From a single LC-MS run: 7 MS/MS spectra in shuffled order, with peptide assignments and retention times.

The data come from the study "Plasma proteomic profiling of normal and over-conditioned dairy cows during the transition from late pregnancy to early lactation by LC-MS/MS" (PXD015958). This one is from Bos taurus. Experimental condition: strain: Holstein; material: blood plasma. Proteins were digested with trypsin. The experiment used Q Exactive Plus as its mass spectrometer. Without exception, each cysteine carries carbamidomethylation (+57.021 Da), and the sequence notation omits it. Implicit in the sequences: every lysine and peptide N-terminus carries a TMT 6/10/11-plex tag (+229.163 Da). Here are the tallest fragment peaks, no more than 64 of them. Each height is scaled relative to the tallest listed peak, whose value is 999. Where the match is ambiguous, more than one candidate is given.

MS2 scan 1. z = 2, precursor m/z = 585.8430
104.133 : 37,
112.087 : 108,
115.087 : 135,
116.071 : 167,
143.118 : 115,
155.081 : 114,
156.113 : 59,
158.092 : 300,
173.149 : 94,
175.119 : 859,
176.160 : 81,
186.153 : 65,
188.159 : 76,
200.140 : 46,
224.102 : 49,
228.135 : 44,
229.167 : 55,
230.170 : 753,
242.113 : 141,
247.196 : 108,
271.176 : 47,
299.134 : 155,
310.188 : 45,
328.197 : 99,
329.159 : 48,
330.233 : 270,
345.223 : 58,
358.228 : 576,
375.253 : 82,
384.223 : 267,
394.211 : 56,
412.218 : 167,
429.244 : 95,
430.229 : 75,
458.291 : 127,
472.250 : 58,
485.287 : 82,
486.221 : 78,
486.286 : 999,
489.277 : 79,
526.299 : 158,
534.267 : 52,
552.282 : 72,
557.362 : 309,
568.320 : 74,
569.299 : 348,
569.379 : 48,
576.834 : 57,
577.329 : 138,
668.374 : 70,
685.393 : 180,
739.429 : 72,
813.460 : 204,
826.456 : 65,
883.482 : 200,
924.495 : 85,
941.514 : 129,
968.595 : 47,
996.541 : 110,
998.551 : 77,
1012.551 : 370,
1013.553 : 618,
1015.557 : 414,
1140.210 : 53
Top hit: QQVPGSGLR
Est. probability: 99%
Ion assignments:
112.087 → immonium R-NH3
155.081 → PG internal
158.092 → y1-NH3
175.119 → y1
200.140 → QV-CO internal
224.102 → PGS-H2O internal
228.135 → QV internal
230.170 → cleaved tag
242.113 → PGS internal
271.176 → y2-NH3
299.134 → PGSG internal
328.197 → y3-NH3
330.233 → a1
345.223 → y3
358.228 → b1
412.218 → PGSGL internal
458.291 → a2
472.250 → y5-NH3
486.286 → b2
489.277 → y5
557.362 → a3
569.299 → y6-NH3
576.834 → precursor-H2O^2+
577.329 → precursor-NH3^2+
668.374 → y7-NH3
685.393 → y7
739.429 → b5
813.460 → y8
826.456 → b6
883.482 → b7
tR = 43.7 min

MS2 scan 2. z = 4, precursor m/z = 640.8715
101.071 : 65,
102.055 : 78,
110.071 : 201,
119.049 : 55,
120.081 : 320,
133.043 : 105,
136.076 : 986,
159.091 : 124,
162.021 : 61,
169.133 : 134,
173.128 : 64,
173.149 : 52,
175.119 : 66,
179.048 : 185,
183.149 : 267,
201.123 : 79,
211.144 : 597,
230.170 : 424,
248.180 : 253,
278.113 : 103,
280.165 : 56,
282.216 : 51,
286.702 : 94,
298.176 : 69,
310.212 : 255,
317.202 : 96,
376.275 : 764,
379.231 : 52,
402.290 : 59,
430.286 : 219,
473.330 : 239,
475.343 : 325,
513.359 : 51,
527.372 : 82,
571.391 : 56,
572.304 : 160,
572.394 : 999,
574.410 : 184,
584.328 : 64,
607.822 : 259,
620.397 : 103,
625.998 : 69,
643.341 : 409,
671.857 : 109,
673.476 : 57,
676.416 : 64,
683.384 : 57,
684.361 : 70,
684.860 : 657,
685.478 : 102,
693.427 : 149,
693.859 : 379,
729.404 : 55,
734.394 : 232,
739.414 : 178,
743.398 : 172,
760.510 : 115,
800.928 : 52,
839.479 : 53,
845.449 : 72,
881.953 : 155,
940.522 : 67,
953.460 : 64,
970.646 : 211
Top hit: MRPEAELSAATVYNLLPVK
Est. probability: 99%
Ion assignments:
102.055 → immonium E
136.076 → immonium Y
173.128 → LS-CO internal
183.149 → LP-CO internal
201.123 → LS internal
211.144 → LP internal
230.170 → cleaved tag
278.113 → YN internal
286.702 → y3^2+
310.212 → LPV internal
376.275 → y1
475.343 → y2
572.304 → b8^2+
572.394 → y3
607.822 → b9^2+
643.341 → b10^2+
684.860 → b11-H2O^2+
685.478 → y4
693.859 → b11^2+
734.394 → b12-H2O^2+
743.398 → b4
881.953 → b14^2+
tR = 90.5 min

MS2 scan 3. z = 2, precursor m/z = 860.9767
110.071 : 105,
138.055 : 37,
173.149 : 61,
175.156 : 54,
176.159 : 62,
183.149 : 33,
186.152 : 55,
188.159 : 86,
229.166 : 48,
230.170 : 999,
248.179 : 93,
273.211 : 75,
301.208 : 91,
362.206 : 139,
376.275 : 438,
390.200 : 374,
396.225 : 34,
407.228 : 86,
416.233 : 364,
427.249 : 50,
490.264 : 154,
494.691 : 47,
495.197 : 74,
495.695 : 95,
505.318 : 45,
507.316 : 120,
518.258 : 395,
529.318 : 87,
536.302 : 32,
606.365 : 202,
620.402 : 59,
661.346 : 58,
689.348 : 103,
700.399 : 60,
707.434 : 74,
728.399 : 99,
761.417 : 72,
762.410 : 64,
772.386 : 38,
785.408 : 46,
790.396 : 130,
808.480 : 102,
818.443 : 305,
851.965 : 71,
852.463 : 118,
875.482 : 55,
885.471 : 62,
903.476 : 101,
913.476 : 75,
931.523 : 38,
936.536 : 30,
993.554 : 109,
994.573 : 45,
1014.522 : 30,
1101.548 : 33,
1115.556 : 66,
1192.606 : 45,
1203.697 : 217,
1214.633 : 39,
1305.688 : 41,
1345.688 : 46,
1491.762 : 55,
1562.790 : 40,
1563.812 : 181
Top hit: CQPLGQTSLMK
Est. probability: 99%
Ion assignments:
230.170 → cleaved tag
362.206 → a1
376.275 → y1
390.200 → b1
396.225 → y5-NH3^2+
490.264 → a2
507.316 → y2
518.258 → b2
620.402 → y3
700.399 → a4
707.434 → y4
728.399 → b4
785.408 → b5
808.480 → y5
851.965 → precursor-H2O^2+
852.463 → precursor-NH3^2+
913.476 → b6
936.536 → y6
993.554 → y7
1014.522 → b7
1101.548 → b8
1203.697 → y9
1214.633 → b9
1345.688 → b10
tR = 65.2 min

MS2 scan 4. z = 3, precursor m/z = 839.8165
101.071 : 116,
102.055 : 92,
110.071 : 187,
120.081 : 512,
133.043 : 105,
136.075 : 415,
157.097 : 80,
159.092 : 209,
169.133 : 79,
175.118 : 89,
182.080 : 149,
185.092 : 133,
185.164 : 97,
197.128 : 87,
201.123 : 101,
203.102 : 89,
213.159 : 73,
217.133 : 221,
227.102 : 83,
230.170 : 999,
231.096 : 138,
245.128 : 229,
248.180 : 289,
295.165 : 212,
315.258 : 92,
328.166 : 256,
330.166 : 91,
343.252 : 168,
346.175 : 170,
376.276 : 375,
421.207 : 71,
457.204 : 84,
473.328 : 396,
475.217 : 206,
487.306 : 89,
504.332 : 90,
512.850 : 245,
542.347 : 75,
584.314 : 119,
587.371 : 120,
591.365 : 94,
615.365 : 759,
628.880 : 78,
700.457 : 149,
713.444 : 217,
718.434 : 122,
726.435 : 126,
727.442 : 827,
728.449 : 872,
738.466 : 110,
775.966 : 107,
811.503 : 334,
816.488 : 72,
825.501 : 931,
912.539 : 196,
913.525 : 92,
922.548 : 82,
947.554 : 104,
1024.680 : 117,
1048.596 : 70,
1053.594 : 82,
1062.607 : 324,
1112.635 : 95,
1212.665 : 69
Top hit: LSGQLPSPSKPVPFTEVLY
Est. probability: 99%
Ion assignments:
101.071 → immonium Q
102.055 → immonium E
120.081 → immonium F
136.075 → immonium Y
157.097 → PS-CO internal
169.133 → PV-CO internal
182.080 → y1
185.092 → PS internal
185.164 → VL-CO internal
197.128 → PV internal
203.102 → TE-CO internal
213.159 → VL internal
217.133 → PF-CO internal
230.170 → cleaved tag
231.096 → TE internal
245.128 → PF internal
295.165 → y2
315.258 → a1
328.166 → PFT-H2O internal
330.166 → TEV internal
343.252 → b1
346.175 → PFT internal
475.217 → PFTE internal
487.306 → b3
542.347 → PSK internal
587.371 → a4
615.365 → b4
700.457 → a5
718.434 → b10-H2O^2+
726.435 → PSPSK internal
727.442 → b10^2+
728.449 → b5
738.466 → PSKPV internal
775.966 → b11^2+
816.488 → b12-H2O^2+
825.501 → b6
912.539 → b7
947.554 → b14^2+
1053.594 → b16-H2O^2+
1062.607 → b16^2+
tR = 95.3 min

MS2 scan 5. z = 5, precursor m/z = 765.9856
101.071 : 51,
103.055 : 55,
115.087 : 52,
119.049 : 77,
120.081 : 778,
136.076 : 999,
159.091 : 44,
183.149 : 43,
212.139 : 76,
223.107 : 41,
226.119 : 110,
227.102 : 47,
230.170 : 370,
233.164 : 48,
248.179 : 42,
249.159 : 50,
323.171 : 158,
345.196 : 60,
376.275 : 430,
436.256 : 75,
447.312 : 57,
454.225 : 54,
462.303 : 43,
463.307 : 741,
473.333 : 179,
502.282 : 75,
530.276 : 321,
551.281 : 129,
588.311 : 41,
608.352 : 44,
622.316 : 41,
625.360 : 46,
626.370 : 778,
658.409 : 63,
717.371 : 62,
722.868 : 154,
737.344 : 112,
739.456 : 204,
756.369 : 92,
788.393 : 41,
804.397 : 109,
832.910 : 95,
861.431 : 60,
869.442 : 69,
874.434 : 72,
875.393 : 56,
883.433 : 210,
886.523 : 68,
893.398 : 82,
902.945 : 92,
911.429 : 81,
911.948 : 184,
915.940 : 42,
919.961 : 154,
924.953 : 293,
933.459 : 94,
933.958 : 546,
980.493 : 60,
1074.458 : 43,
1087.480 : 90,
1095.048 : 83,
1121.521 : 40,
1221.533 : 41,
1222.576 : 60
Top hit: N[Deamidated]GQPESEDKYGTTPPQLDADSSYFLYSK
Est. probability: 98%
Ion assignments:
101.071 → immonium Q
120.081 → immonium F
136.076 → immonium Y
226.119 → QP internal
227.102 → PE internal
230.170 → cleaved tag
323.171 → PPQ internal
345.196 → b1
376.275 → y1
436.256 → PPQL internal
454.225 → PQLD internal
463.307 → y2
502.282 → a3
530.276 → b3
551.281 → PPQLD internal
622.316 → PPQLDA internal
626.370 → y3
722.868 → b9^2+
739.456 → y4
756.369 → b5
804.397 → b10^2+
832.910 → b11^2+
874.434 → b12-H2O^2+
883.433 → b12^2+
886.523 → y5
924.953 → b13-H2O^2+
933.958 → b13^2+
980.493 → y15^2+
1087.480 → b8
1095.048 → b16^2+
tR = 82.8 min

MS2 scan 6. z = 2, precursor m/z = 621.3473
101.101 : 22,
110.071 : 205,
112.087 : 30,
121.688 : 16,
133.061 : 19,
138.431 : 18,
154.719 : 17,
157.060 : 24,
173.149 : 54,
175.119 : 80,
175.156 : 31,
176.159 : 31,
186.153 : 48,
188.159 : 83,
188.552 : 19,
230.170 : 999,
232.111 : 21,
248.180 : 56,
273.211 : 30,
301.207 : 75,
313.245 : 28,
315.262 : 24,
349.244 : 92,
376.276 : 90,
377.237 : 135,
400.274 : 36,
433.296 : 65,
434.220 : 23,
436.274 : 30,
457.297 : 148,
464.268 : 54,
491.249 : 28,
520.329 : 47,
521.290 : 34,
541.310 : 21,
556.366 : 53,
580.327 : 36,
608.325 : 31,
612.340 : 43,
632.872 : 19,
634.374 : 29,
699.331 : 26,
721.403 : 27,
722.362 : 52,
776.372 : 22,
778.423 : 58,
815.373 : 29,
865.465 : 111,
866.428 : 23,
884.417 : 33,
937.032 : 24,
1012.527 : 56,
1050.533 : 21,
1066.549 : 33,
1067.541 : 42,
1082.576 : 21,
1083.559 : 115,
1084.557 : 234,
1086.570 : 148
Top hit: FSGSKSGN
Est. probability: 98%
Ion assignments:
133.061 → y1
230.170 → cleaved tag
349.244 → a1
377.237 → b1
436.274 → a2
464.268 → b2
521.290 → b3
580.327 → a4
608.325 → b4
612.340 → precursor-H2O^2+
634.374 → y4
721.403 → y5
778.423 → y6
865.465 → y7
tR = 44.6 min

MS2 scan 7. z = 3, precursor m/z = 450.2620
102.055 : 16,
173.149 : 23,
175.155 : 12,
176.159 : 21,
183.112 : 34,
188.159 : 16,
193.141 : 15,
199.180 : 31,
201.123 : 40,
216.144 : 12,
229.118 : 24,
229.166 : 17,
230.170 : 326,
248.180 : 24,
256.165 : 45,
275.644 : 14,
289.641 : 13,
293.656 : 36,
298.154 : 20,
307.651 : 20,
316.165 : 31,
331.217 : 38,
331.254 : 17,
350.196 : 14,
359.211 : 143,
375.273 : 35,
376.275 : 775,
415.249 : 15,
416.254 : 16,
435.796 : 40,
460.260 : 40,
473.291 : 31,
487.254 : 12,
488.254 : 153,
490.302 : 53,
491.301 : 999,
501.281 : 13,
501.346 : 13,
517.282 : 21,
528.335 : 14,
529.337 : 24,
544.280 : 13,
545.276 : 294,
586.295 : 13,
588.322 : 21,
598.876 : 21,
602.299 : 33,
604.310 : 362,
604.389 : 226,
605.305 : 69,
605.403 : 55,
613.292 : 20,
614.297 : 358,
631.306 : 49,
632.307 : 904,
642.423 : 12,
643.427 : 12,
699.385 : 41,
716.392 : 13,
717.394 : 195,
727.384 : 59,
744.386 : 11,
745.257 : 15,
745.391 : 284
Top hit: EEGSLLDK
Est. probability: 99%
Ion assignments:
102.055 → immonium E
183.112 → SL-H2O internal
201.123 → SL internal
229.118 → LD internal
230.170 → cleaved tag
331.217 → a1
359.211 → b1
376.275 → y1
460.260 → a2
473.291 → y2-H2O
488.254 → b2
491.301 → y2
517.282 → a3
545.276 → b3
604.310 → a4
604.389 → y3
614.297 → b4-H2O
632.307 → b4
717.394 → a5
727.384 → b5-H2O
745.391 → b5
tR = 62.6 min